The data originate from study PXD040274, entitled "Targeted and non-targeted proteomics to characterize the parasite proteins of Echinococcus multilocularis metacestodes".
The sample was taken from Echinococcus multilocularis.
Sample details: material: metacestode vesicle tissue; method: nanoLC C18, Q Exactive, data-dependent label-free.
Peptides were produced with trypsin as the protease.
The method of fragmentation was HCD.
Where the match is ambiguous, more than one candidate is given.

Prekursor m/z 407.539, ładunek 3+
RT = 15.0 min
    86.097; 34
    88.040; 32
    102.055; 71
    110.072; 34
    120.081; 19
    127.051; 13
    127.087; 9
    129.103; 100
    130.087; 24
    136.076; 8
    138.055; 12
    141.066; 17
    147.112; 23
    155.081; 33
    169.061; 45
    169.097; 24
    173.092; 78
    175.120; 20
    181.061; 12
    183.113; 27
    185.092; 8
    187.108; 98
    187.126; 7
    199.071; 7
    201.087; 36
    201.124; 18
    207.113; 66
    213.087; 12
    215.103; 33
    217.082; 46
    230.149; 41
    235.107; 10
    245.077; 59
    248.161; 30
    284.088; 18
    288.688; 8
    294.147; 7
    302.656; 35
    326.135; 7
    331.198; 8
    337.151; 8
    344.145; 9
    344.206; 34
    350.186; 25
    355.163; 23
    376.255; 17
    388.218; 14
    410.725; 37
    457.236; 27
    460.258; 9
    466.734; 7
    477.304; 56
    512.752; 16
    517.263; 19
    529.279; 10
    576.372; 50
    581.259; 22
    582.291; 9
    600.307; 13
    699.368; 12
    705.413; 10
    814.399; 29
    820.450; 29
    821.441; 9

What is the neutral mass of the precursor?
From (m/z − 1.00728) × 3 we get 1219.595 Da.

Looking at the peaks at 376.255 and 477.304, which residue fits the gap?
Subtraction gives 101.049, which matches the residue mass of threonine (T) (101.048).

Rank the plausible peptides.
EGDVDEVTKTK
Probability correct: 0.99

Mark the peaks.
{"88.040": "immonium D", "102.055": "a(1)", "129.103": "y(1)-H2O", "130.087": "y(1)-NH3", "147.112": "y(1)", "169.061": "b(2)-H2O", "230.149": "y(2)-H2O", "248.161": "y(2)", "284.088": "b(3)-H2O", "288.688": "y(5)++", "326.135": "int VDE-H2O", "331.198": "int TKT", "344.145": "int VDE", "344.206": "y(6)-H2O++", "376.255": "y(3)", "410.725": "y(7)++", "460.258": "y(8)++", "477.304": "y(4)", "576.372": "y(5)", "705.413": "y(6)", "820.450": "y(7)"}

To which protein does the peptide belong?
Tapeworm specific antigen B (EmuJ_000381500, A0A068XWC8), residues 21 to 31; the same sequence is also encoded elsewhere (other genes: 1).

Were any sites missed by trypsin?
1 missed: after K9.